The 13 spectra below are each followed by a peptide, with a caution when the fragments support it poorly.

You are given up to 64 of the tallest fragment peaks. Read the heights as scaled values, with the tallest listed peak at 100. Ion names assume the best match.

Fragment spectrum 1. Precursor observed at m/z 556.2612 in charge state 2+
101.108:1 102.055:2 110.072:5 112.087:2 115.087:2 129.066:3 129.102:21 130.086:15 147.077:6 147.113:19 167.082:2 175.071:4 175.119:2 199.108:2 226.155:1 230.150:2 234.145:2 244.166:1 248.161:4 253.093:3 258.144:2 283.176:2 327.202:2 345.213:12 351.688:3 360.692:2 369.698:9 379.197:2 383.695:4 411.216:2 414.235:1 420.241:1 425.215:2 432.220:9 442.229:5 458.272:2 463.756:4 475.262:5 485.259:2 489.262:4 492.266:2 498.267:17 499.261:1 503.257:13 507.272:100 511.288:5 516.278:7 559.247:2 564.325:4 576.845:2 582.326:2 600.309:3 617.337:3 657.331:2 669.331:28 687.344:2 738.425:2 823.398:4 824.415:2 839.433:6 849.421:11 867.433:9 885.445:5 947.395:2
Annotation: 147.11 [y1]; 248.16 [y2]; 345.21 [y3]; 175.07 [b2]; 432.22 [b4]; 503.26 [b5]; 600.31 [b6]; 129.10 [y1-H2O]; 130.09 [y1-NH3]; 230.15 [y2-H2O]; 327.20 [y3-H2O]; 414.24 [y4-H3PO4]; 511.29 [y5-H3PO4]; 582.33 [y6-H3PO4]; 738.43 [y7-H3PO4]; 420.24 [y8-H3PO4++]; 463.76 [y9-H3PO4++]; 669.33 [b7-H3PO4]; 383.70 [b8-H3PO4++]; 867.43 [b9-H3PO4]; 947.40 [b9-H2O]; 147.08 [a2]; 475.26 [a5]; 507.27 [p-H3PO4++]; 199.11 [internal PT]; 101.11 [immonium K]; 112.09 [immonium R-NH3]
Candidate sequences: {"SSTRAPS[+79.9663]PTK": "99%"}

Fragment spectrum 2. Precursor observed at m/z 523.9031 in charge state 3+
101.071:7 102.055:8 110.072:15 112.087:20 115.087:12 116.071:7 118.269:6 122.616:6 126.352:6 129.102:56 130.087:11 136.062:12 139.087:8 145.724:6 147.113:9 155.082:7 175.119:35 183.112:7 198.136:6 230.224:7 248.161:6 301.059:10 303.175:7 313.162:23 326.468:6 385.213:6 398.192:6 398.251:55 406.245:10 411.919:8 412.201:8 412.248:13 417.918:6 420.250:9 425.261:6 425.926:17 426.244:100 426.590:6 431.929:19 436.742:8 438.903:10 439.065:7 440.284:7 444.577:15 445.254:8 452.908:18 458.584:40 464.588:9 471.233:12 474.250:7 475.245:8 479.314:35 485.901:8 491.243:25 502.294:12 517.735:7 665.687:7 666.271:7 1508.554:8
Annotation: no ion series assigned
Candidate sequences: unknown

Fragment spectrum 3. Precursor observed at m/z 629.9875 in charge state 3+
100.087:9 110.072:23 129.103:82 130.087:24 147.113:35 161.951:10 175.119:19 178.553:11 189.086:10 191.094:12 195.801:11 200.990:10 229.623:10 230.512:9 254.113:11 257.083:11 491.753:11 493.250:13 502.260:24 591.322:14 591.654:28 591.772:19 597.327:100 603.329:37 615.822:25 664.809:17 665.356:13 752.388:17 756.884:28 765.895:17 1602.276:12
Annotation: no ion series assigned
Candidate sequences: none found

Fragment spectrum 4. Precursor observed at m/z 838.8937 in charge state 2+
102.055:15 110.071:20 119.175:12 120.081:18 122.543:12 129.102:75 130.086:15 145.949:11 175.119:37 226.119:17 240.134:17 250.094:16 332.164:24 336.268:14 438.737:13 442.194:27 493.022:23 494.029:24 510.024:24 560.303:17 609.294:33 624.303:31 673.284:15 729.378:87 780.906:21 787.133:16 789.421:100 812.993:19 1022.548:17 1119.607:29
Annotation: no ion series assigned
Candidate sequences: none found

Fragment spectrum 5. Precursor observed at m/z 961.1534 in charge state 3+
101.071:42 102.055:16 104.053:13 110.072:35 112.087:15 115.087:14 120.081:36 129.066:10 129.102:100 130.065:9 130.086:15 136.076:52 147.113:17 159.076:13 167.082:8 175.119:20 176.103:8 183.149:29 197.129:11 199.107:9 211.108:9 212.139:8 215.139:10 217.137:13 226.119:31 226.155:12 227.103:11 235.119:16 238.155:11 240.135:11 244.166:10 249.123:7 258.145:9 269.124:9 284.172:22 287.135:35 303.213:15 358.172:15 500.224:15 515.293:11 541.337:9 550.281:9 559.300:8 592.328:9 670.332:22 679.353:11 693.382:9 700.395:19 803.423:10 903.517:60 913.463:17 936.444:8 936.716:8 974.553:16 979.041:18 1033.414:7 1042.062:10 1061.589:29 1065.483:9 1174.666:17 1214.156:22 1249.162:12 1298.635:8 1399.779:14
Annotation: no ion series assigned
Candidate sequences: not identified

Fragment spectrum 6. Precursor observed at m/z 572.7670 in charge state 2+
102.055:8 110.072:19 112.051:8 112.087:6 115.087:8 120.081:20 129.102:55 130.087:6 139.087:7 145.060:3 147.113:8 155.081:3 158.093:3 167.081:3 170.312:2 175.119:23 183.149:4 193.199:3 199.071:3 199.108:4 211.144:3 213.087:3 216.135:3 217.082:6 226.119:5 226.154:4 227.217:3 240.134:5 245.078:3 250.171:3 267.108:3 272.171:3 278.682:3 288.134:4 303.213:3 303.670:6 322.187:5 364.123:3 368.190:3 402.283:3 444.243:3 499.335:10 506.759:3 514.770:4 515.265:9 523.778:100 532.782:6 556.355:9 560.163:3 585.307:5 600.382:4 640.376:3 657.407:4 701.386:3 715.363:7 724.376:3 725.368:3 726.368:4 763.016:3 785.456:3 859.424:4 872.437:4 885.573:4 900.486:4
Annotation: no ion series assigned
Candidate sequences: unknown

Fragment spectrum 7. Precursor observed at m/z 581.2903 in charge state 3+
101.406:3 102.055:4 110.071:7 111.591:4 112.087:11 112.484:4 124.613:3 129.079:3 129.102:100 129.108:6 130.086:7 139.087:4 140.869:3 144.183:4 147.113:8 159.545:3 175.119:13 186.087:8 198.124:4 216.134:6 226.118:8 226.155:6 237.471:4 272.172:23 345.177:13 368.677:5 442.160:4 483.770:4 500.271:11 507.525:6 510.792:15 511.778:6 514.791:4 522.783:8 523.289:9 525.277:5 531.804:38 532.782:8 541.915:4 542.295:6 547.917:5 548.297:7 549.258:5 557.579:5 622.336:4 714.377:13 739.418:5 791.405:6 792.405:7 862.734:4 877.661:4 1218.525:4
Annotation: no ion series assigned
Candidate sequences: none found

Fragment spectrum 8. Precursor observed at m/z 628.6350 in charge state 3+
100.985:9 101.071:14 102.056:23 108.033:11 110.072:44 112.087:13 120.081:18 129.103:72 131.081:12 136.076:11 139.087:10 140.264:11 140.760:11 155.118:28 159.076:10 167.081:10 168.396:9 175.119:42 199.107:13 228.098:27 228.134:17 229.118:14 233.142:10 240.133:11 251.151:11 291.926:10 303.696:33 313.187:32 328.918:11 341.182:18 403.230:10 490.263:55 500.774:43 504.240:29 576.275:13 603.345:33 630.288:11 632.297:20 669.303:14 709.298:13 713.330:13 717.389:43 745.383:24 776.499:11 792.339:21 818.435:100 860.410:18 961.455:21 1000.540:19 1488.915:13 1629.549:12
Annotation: no ion series assigned
Candidate sequences: no reliable match

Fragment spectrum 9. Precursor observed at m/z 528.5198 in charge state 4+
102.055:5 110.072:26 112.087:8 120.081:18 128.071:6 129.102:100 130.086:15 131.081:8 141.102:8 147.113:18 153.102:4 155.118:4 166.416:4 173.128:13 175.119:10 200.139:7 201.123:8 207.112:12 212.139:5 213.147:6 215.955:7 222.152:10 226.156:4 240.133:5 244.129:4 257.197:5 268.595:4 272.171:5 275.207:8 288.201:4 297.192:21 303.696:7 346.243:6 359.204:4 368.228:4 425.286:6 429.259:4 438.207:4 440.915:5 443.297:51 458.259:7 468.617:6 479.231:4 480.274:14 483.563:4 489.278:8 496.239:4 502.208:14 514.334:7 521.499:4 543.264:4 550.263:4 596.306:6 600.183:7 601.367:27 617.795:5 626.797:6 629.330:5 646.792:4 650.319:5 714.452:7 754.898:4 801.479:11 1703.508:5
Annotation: no ion series assigned
Candidate sequences: no reliable match

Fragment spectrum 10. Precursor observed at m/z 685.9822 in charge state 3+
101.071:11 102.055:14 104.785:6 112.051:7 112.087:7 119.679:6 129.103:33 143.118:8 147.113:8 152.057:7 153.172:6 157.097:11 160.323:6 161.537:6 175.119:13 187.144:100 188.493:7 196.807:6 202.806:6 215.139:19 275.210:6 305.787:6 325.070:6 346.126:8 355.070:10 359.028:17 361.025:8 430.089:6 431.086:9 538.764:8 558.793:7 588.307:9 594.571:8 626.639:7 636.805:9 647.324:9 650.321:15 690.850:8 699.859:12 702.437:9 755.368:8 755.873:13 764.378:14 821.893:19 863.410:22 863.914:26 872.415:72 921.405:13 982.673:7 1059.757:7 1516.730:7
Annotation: 147.11 [y1]; 275.21 [y2]; 702.44 [y5]; 558.79 [y9++]; 921.41 [y15++]; 215.14 [b2]; 129.10 [y1-H2O]; 650.32 [y11-H3PO4++]; 699.86 [y12-H3PO4++]; 764.38 [y13-H3PO4++]; 821.89 [y14-H3PO4++]; 872.42 [y15-H3PO4++]; 187.14 [a2]; 346.13 [internal TDE]; 102.06 [immonium E]; 112.09 [immonium R-NH3]
Candidate sequences: {"TLTDEVNS[+79.9663]PDSDRRDKK": "98%"}

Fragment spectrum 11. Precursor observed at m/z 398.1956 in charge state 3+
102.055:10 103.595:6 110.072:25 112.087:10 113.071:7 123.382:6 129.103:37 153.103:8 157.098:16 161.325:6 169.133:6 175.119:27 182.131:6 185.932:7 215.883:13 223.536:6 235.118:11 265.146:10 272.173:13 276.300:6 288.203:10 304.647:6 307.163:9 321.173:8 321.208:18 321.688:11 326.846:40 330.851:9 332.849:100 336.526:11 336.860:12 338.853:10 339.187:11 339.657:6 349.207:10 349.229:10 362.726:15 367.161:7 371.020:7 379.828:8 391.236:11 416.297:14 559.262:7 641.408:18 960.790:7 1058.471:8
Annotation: 175.12 [y1]; 288.20 [y2]; 416.30 [y3]; 641.41 [y5]; 321.21 [y5++]; 362.73 [y6-H3PO4++]; 391.24 [y7-H3PO4++]; 157.10 [a2]; 102.06 [immonium E]; 112.09 [immonium R-NH3]
Candidate sequences: {"SPEGT[+79.9663]PQKIR": "95%"}

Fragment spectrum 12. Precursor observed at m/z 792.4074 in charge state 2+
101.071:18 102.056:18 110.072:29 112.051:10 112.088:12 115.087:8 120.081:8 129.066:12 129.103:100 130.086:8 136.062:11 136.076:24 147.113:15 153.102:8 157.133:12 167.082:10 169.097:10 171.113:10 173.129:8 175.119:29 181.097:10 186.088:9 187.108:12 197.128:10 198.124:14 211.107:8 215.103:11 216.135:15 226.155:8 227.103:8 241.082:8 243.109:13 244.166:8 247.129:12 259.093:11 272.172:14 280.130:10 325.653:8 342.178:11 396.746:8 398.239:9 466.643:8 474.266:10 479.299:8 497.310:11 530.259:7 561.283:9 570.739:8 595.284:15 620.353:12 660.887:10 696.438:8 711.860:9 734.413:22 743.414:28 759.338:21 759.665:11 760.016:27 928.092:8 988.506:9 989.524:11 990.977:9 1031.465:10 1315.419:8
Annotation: no ion series assigned
Candidate sequences: unassigned

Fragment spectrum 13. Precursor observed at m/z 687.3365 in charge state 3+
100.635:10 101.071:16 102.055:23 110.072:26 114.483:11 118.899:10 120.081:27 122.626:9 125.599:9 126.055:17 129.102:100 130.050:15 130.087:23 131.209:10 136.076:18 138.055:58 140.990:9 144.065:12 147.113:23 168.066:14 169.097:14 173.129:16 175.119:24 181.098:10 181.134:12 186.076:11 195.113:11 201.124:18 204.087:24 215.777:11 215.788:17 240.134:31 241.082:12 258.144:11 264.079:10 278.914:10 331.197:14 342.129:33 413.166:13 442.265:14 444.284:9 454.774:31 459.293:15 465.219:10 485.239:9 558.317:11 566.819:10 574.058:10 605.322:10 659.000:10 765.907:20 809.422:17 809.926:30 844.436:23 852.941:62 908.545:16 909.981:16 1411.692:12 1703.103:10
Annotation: no ion series assigned
Candidate sequences: unknown

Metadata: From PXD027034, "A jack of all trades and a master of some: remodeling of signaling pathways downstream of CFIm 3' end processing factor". Sample organism: Homo sapiens. The data come from Q Exactive HF.